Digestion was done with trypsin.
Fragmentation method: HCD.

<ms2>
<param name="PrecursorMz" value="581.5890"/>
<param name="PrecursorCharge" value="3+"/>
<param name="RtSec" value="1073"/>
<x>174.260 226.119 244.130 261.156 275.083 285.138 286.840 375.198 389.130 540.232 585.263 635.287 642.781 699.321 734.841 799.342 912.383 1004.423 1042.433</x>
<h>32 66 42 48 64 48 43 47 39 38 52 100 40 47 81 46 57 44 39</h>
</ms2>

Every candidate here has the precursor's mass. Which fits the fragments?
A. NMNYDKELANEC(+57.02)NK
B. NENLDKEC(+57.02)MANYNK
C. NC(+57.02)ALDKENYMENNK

Candidate C.

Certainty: firm, 99%
What each peak is: 261.16 = y2 | 375.20 = y3 | 635.29 = y5 | 912.38 = y7 | 585.26 = y9^2 | 642.78 = y10^2 | 699.32 = y11^2 | 734.84 = y12^2 | 275.08 = b2 | 244.13 = y2-NH3